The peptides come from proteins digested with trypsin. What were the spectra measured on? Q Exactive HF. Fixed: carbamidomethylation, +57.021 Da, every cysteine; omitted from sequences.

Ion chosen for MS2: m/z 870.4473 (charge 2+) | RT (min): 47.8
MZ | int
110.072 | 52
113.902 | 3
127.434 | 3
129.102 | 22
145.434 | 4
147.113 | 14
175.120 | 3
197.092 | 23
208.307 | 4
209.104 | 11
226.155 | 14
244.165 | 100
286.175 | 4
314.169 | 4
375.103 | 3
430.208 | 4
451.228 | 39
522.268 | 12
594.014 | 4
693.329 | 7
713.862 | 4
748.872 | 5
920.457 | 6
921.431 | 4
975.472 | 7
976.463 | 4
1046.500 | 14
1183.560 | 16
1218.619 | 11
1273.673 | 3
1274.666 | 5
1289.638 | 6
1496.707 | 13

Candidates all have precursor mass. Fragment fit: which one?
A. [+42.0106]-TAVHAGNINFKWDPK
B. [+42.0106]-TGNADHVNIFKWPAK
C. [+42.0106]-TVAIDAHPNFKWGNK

[+42.0106]-TAVHAGNINFKWDPK, choice A. Counting the matched b and y ions gives 11 for A, 1 for B and 3 for C.

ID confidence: 99%
Identified fragments: 110.072 -> imm. H; 129.102 -> y1-H2O+; 147.113 -> y1+; 197.092 -> b2-H2O+; 209.104 -> internal HA; 226.155 -> y2-H2O+; 244.165 -> y2+; 286.175 -> a3+; 314.169 -> b3+; 430.208 -> internal KWD; 451.228 -> b4+; 522.268 -> b5+; 693.329 -> b7+; 713.862 -> y12++; 748.872 -> b13++; 920.457 -> b9+; 1218.619 -> y10+; 1496.707 -> b13+